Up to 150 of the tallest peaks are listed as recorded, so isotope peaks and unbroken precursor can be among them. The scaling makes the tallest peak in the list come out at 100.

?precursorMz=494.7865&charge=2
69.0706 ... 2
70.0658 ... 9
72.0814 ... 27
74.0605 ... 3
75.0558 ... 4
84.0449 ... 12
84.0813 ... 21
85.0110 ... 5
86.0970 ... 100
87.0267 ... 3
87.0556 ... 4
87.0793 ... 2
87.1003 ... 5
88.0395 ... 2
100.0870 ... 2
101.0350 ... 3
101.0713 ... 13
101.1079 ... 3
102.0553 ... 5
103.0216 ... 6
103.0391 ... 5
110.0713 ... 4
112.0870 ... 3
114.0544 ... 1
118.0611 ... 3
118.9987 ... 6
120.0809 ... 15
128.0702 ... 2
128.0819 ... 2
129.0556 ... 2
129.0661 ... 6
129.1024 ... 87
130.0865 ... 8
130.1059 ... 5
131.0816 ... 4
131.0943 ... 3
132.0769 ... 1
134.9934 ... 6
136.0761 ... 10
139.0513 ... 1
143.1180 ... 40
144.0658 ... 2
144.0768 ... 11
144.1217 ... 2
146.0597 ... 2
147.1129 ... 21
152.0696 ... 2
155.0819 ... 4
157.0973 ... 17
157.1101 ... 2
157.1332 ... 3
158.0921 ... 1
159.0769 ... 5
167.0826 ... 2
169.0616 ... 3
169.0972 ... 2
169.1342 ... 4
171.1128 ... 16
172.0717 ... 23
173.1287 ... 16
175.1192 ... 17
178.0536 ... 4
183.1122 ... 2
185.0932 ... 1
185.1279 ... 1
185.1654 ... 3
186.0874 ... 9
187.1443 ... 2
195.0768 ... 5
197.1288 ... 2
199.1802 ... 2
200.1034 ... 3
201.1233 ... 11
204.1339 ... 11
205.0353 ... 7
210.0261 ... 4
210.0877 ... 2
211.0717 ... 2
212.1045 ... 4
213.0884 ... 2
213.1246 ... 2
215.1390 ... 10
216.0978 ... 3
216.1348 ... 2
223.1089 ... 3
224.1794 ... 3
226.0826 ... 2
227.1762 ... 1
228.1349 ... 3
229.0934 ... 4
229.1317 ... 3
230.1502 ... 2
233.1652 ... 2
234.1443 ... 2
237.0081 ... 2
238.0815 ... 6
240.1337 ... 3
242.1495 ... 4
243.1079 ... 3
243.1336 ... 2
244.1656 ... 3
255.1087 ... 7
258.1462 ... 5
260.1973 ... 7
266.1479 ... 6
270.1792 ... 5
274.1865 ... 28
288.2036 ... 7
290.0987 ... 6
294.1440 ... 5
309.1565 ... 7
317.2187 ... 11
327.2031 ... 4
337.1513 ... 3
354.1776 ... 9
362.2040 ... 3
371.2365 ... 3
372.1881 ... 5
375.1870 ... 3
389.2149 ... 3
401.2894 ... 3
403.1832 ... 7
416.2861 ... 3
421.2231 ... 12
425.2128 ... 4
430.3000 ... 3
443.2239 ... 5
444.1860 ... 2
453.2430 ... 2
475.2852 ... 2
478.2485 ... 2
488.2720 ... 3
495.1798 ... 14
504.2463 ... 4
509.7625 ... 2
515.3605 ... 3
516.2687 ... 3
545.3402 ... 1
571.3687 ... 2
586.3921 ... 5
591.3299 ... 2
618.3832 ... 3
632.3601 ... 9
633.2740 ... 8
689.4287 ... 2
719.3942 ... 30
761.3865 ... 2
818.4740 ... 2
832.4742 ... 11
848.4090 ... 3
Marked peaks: 86.0970 = Imm-L/I, 129.1024 = a2+, 719.3942 = y7+, 72.0814 = Imm-V, 84.0813 = Imm-K-NH3, 147.1129 = y1+, 157.0973 = b2+, 832.4742 = y8+, 317.2187 = y3+, 204.1339 = y2+, 632.3601 = y6+, 130.0865 = y1-NH3+, 403.1832 = internal ISSD, 290.0987 = internal SSD, 270.1792 = b3+, 130.1059 = a2+ iso1, 101.1079 = Imm-K, 430.3000 = y4+, 88.0395 = Imm-D
Assignment: GVISSDILGK
Chance of being right: 99%
PTMs: none | Calculated monoisotopic mass: 987.5601 Da | Mass error: -1.6 ppm | Matched intensity: 37% | Bonds covered: 7 of 9 | Measured neutral mass: 987.558 Da

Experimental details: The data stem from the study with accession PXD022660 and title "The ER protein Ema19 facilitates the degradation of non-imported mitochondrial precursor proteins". Species listed for the study: Chlamydomonas reinhardtii and Saccharomyces cerevisiae. Sample conditions: material: cell lysate; medium: full medium with 2% glucose; extract: GFP-Trap co-immunoprecipitation, on-bead tryptic digest. Digestion protease: trypsin. Mass spectrometer: Q Exactive HF. Note that fragments of known charge are reported as if singly charged.